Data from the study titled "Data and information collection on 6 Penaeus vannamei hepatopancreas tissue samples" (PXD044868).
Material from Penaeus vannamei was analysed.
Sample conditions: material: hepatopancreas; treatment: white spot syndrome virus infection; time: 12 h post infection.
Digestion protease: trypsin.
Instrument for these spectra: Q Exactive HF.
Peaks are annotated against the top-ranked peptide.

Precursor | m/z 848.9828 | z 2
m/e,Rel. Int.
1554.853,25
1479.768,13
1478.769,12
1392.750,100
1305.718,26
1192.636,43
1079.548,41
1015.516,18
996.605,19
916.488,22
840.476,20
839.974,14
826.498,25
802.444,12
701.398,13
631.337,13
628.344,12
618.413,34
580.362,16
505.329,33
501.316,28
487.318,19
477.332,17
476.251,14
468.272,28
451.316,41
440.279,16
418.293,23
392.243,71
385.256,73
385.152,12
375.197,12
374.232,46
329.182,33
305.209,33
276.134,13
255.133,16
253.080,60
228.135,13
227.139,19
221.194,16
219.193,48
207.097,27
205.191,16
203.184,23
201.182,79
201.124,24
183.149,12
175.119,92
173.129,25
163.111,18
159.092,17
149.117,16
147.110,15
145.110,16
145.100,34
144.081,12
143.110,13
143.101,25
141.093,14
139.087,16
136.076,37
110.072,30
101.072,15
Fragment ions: 175.119 [y(1)], 501.316 [y(4)], 701.398 [y(6)], 802.444 [y(7)], 916.488 [y(8)], 1079.548 [y(9)], 1192.636 [y(10)], 1305.718 [y(11)], 392.243 [b(1)], 505.329 [b(2)], 618.413 [b(3)], 487.318 [b(2)-18], 477.332 [a(2)], 839.974 [p-18^2], 840.476 [p-17^2], 136.076 [immonium Y]
What it could be:
1) [iTRAQ8plex]-SILYNTAENIVR (prob. 99%)
Mods: an iTRAQ 8-plex tag on the N-terminus | Mass error: +2.8 ppm | Share of listed intensity explained: 30% | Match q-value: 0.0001 | From protein: Maestro heat-like repeat-containing protein family member 1 (C7M84_012302, A0A3R7QJI0) | Protein positions: 77-88 | Measured neutral mass: 1695.951 Da | Residues whose order the peaks leave open: A7-E8, N9-V11